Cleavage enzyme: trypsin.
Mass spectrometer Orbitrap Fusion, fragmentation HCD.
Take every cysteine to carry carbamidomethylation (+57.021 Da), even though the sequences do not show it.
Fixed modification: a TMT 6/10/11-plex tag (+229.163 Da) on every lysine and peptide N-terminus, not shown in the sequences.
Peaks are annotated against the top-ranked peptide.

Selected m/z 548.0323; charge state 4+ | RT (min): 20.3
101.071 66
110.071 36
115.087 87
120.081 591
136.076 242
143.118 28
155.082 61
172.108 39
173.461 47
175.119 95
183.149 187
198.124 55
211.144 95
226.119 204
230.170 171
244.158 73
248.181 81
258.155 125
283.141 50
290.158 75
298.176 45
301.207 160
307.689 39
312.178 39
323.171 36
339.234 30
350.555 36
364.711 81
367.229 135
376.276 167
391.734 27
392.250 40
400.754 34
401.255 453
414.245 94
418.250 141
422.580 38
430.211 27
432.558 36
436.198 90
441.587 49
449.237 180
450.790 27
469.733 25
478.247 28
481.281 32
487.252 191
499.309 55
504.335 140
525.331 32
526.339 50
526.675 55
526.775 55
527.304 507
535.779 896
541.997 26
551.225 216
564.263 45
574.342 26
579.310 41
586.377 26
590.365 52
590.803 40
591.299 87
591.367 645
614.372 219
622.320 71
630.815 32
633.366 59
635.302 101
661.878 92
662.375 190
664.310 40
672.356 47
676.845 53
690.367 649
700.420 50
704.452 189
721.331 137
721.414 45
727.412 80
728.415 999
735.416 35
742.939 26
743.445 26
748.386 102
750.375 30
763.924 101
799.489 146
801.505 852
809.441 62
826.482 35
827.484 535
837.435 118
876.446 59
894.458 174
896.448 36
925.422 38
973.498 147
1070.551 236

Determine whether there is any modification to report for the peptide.
None to report.

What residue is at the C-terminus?
Arginine, i.e. R.

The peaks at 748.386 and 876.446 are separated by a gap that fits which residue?
The separation is 128.060, consistent with glutamine (Q) at residue mass 128.059.

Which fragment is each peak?
y9^2+ 535.78; b4 690.37; imm(F) 120.08; b3 527.30; imm(Y) 136.08; y9 1070.55; y8^2+ 487.25; a4 662.38; y3 449.24; b6 894.46; whole tag 230.17; b1 301.21; y8 973.50; b5 837.44; y6 748.39; y5 635.30; y1 175.12; y10-NH3^2+ 591.30; internal PPQLAD 622.32; imm(Q) 101.07; a5 809.44; y7 876.45; a3 499.31; y9-H2O^2+ 526.78; y12^2+ 676.85; internal GPQ 283.14; b4-H2O 672.36; y4 564.26; y10-H2O^2+ 590.80; y2 312.18; y11^3+ 432.56; imm(H) 110.07; internal PQP 323.17; y13^2+ 750.38; y8-H2O^2+ 478.25; y7-NH3^2+ 430.21

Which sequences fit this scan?
APEYFGPQPPQLADHHR
Reliability: very high

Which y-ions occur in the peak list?
y1, y2, y3, y4, y5, y6, y7, y8, y9, y11, y12 and y13.

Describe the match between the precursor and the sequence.
By calculation the m/z is 548.0327, which means an error of -0.7 ppm.